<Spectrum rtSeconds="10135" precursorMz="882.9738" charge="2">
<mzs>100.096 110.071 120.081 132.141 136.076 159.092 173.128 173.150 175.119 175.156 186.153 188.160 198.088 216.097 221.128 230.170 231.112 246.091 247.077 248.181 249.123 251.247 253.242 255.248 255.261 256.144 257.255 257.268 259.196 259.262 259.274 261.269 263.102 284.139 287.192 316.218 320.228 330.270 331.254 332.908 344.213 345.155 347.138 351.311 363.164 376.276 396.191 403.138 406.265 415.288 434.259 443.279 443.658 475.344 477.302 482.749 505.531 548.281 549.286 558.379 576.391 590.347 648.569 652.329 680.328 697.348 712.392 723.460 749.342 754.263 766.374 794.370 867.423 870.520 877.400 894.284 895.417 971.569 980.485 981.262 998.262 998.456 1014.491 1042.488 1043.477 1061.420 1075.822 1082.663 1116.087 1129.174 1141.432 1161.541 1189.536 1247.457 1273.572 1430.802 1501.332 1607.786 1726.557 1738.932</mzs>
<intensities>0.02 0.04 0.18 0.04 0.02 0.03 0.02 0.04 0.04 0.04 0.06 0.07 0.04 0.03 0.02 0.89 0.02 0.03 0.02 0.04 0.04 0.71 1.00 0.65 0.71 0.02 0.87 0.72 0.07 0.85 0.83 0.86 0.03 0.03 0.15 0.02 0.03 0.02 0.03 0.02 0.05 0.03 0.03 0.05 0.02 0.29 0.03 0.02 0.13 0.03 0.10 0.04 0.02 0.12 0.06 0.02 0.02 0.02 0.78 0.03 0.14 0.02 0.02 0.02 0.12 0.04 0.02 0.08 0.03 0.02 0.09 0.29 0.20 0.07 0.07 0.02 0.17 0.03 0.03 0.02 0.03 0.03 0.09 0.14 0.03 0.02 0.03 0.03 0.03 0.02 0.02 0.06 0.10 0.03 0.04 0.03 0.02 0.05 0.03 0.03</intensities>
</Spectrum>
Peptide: [TMT6plex]-GFDMNTFFTVK[TMT6plex]
P(correct): 99%
Formula: C77[13C]8H127N15[15N]2O21S
Calculated mass: 1763.9322 Da
Matched intensity: 32%
Bond coverage: 10 of 10
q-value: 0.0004
From protein: C-type lectin domain-containing protein (MGAL_10B036601, A0A8B6CIV9)
Residues: 130-140
Organism: Mytilus galloprovincialis
Order taken from the database: none
Assignments: 230.170 = intact tag | 549.286 = b3 | 376.276 = y1 | 794.370 = b5 | 867.423 = a6 | 120.081 = imm F | 895.417 = b6 | 287.192 = b1 | 1042.488 = b7 | 576.391 = y3 | 406.265 = a2 | 680.328 = b4 | 475.344 = y2 | 434.259 = b2 | 1014.491 = a7 | 766.374 = a5 | 723.460 = y4 | 877.400 = b6-H2O | 259.196 = a1 | 870.520 = y5 | 1273.572 = b9-NH3 | 396.191 = int. TFF | 558.379 = y3-H2O | 345.155 = int. NTF-H2O | 971.569 = y6 | 347.138 = int. MNT | 652.329 = a4 | 363.164 = int. NTF

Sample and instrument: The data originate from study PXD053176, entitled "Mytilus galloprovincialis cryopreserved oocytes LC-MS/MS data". The biological material was derived from Mytilus galloprovincialis. Conditions of this sample: material: oocytes; multiplexed conditions: seawater control, DMSO 1.5 M, ethylene glycol 1.5 M, each cryoprotectant with flash freezing or monitored slow freezing; fraction: 8. Proteins were subjected to digestion with trypsin. MS instrument: LTQ Orbitrap Elite.